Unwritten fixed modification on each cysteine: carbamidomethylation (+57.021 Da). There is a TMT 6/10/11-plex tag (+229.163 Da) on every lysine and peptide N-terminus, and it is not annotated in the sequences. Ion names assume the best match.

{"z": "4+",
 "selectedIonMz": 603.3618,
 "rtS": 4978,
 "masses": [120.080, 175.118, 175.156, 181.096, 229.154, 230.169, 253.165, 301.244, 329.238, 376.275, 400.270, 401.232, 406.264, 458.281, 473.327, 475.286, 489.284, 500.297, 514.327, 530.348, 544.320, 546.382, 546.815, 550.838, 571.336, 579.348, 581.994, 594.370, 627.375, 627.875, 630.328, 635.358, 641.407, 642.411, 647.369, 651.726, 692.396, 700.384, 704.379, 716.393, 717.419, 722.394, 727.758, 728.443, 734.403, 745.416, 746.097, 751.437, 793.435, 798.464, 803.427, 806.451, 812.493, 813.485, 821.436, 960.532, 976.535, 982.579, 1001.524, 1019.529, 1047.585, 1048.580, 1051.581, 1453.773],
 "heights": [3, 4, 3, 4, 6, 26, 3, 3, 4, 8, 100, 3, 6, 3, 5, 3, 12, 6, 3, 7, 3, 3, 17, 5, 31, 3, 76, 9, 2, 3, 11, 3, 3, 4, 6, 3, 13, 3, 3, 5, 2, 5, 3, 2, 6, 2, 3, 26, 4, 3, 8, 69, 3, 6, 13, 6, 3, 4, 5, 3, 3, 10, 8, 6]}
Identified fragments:
| m/z | ion |
|---|---|
| 376.275 | y1 |
| 473.327 | y2 |
| 530.348 | y3 |
| 400.270 | y5^2 |
| 514.327 | y7^2 |
| 627.375 | y9^2 |
| 594.370 | y12^3 |
| 651.726 | y14^3 |
| 329.238 | b1 |
| 458.281 | b2 |
| 630.328 | b4 |
| 550.838 | b6^2 |
| 579.348 | b7^2 |
| 627.875 | b8^2 |
| 692.396 | b9^2 |
| 806.451 | b11^2 |
| 647.369 | y10-NH3^2 |
| 301.244 | a1 |
| 230.169 | cleaved tag |
Matches:
1. VEGDLKGPEIDLRGPK	99%
PTMs: only the fixed ones
Formula: C99[13C]12H187N24[15N]3O31
Precursor mass error: -0.8 ppm
Protein's organism: Felis catus
Measured neutral mass: 2409.418 Da

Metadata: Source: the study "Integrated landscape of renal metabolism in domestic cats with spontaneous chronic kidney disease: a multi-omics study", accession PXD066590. The sample was taken from Felis catus. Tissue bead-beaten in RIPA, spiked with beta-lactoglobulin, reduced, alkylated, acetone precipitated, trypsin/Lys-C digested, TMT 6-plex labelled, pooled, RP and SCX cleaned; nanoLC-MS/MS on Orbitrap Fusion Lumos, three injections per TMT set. Recorded for this sample: material: kidney medulla. The proteins were cleaved with trypsin. Recorded on Orbitrap Fusion Lumos.